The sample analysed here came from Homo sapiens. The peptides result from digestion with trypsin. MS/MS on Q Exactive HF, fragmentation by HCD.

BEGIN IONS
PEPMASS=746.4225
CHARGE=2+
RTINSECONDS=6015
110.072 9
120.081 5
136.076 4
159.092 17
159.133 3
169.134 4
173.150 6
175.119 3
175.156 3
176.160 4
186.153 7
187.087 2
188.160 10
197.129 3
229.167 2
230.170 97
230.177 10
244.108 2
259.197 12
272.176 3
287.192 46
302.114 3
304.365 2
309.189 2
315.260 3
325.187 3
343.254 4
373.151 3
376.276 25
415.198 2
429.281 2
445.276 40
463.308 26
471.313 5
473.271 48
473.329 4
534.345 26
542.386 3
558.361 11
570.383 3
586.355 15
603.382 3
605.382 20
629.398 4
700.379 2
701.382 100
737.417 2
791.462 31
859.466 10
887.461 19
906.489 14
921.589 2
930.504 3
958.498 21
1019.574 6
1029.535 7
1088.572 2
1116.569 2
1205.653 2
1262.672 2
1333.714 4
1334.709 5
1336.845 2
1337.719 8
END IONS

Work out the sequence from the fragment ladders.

The precursor at m/z 746.4225, charge 2+, has a neutral mass of 1490.830 Da.

y series (read from the C-terminus; start 19.018, water plus a proton):
y1 376.276: +357.258 = K(+229.16)
y2 463.308: +87.032 = S
y3 534.345: +71.037 = A
y4 605.382: +71.037 = A
y5 791.462: +186.080 = W
y6 906.489: +115.027 = D
y7 1019.574: +113.085 = L/I
y8 1205.653: +186.079 = W
MH+ minus the last y ion: 286.18 = G with the terminal +229.16

b ladder from the N-terminus, baseline proton = 1.007:
b1 287.192: +286.185 = G with the terminal +229.16
b2 473.271: +186.079 = W
b3 586.355: +113.084 = L/I
b4 701.382: +115.027 = D
b5 887.461: +186.079 = W
b6 958.498: +71.037 = A
b7 1029.535: +71.037 = A
b8 1116.569: +87.034 = S
The last b ion falls 357.26 short of MH+ minus water, which corresponds to K(+229.16)

matched_peptide = [+229.1629]-GWIDWAASK[+229.1629]; calculated_mass = 1490.829 Da. The steps do not tell L from I, so the letters chosen there are not shown by the ladders.

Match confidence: 99%
Peak assignments: imm(W) (159.092); whole tag (230.170); a1 (259.197); b1 (287.192); internal DW (302.114); internal DWA (373.151); y1 (376.276); internal WID (415.198); a2 (445.276); y2 (463.308); b2 (473.271); y3 (534.345); a3 (558.361); b3 (586.355); y4 (605.382); b4 (701.382); precursor-H2O 2+ (737.417); y5 (791.462); a5 (859.466); b5 (887.461); y6 (906.489); a6 (930.504); b6 (958.498); y7 (1019.574); b7 (1029.535); a8 (1088.572); b8 (1116.569); y8 (1205.653)